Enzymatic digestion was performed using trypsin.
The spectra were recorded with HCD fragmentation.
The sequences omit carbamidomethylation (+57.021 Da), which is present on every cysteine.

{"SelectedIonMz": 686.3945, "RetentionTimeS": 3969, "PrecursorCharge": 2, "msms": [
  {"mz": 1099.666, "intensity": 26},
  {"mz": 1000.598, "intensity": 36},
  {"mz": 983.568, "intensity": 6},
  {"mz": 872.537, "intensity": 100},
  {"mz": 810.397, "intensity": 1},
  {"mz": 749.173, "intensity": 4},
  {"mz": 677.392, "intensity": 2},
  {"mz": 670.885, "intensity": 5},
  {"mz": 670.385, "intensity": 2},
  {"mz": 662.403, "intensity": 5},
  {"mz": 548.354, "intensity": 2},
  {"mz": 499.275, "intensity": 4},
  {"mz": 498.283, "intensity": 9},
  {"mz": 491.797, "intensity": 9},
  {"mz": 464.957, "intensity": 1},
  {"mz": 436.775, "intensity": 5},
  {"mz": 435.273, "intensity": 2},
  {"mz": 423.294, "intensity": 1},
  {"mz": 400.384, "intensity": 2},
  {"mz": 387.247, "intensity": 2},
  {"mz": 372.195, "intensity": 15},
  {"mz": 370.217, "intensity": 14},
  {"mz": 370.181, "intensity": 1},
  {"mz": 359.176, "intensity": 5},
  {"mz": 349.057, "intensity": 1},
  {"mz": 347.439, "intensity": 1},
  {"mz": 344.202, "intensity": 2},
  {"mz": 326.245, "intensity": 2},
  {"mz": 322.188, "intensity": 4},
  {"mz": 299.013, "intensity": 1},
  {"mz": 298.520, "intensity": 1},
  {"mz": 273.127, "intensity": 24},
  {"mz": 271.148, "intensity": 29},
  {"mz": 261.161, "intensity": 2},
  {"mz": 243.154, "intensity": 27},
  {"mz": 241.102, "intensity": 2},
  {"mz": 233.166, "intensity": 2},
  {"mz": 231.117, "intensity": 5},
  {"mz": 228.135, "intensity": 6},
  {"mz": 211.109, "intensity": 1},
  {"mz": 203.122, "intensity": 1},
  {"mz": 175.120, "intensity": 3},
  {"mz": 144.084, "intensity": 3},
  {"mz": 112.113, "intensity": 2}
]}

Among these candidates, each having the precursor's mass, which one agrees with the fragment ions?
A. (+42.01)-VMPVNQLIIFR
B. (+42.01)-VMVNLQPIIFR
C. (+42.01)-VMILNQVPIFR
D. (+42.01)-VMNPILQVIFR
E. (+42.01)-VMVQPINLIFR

Answer: E
b and y ions that find a matching peak: 7 for A, 8 for B, 5 for C, 6 for D and 11 for E.

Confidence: 99%
Interpreted peaks: 175.120 y1 | 203.122 internal-MV-CO | 228.135 internal-VQ | 231.117 internal-MV | 233.166 internal-IF-CO | 261.161 internal-IF | 273.127 b2 | 322.188 y2 | 344.202 a3 | 359.176 internal-MVQ | 372.195 b3 | 435.273 y3 | 436.775 y7^2 | 548.354 y4 | 662.403 y5 | 677.392 p-H2O^2 | 872.537 y7 | 983.568 y8-NH3 | 1000.598 y8 | 1099.666 y9